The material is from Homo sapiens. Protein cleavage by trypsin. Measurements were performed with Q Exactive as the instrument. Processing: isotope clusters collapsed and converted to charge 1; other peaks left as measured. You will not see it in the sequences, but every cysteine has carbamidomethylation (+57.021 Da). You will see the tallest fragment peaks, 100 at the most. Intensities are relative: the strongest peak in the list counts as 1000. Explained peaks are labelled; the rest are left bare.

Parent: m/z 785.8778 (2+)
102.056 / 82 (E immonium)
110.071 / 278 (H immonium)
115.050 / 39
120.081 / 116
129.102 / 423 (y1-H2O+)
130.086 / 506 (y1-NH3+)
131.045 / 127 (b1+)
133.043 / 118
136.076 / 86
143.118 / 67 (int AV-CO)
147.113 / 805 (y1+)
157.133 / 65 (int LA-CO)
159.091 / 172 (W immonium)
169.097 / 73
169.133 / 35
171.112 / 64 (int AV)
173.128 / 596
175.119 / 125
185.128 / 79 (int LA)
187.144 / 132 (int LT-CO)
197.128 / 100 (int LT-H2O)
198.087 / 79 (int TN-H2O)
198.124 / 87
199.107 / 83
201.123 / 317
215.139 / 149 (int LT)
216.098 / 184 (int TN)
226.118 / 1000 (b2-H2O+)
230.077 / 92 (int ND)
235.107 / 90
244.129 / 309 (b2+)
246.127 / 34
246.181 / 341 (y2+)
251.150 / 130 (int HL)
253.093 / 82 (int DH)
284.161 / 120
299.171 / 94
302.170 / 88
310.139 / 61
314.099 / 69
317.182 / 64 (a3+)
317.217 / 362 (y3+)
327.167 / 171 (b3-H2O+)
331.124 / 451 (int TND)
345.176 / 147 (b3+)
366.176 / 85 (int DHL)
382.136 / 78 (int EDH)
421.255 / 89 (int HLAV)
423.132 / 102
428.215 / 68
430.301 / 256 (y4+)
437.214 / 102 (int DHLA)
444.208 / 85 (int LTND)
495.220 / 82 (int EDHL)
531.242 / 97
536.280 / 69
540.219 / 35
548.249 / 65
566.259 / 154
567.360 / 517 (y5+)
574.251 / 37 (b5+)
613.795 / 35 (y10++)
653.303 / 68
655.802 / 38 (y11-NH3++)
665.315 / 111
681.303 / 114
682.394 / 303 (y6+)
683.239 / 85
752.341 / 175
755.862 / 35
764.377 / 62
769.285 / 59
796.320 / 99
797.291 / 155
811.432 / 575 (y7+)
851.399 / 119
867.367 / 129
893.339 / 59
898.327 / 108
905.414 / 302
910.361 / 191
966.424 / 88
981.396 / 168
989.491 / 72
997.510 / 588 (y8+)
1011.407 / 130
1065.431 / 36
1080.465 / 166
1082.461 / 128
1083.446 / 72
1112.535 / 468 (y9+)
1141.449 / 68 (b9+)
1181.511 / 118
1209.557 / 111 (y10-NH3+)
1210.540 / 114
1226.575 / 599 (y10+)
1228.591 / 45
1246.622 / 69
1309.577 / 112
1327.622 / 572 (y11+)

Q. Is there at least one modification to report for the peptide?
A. Yes, record carbamylation on the N-terminus.

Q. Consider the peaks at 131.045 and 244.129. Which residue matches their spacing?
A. Observed 113.084, residue mass 113.084, matched to leucine or isoleucine (L/I).

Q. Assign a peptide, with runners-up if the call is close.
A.
#1 [Carbamyl]-SLTNDWEDHLAVK, 90%

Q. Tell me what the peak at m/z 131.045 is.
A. m/z 131.045 corresponds to b1+, i.e. the first residue (S), charge 1+.

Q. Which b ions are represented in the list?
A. b1, b2, b3, b5 and b9.